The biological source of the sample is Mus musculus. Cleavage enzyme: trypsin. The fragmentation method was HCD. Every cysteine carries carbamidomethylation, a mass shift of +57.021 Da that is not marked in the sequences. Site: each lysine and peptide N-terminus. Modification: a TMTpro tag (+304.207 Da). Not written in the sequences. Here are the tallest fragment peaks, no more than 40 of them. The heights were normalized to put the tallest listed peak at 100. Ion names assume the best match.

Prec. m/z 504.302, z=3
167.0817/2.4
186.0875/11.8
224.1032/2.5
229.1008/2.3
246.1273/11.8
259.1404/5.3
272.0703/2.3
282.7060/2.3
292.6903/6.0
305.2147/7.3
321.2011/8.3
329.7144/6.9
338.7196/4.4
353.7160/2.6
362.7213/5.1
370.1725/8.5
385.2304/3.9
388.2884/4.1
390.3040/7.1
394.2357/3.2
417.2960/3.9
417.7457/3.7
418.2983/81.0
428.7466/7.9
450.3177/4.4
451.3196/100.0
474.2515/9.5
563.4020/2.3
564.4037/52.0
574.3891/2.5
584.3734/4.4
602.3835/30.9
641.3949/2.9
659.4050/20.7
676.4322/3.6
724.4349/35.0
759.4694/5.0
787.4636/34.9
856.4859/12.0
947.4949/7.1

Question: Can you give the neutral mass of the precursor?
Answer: 1509.884 Da, the result of (m/z minus 1.00728) times 3.

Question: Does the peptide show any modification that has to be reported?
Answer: None.

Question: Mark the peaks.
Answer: {"451.32": "y1 +K", "564.40": "y2 +L", "282.71": "y2^2", "724.43": "y3 +C", "362.72": "y3^2", "418.30": "b1 +L", "602.38": "b3 +PS", "659.41": "b4 +G", "787.46": "b5 +Q", "947.49": "b6 +C", "584.37": "b3-18", "641.39": "b4-18", "390.30": "a1", "574.39": "a3", "759.47": "a5", "186.09": "internal-GQ", "370.17": "internal-PSGQ", "305.21": "intact tag"}

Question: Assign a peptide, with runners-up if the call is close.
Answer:
1. LPSGQCLK (confident)

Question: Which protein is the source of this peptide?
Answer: Probable leucine--tRNA ligase, mitochondrial (Lars2, Q8VDC0), residues 605 to 612.

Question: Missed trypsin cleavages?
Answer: No missed sites.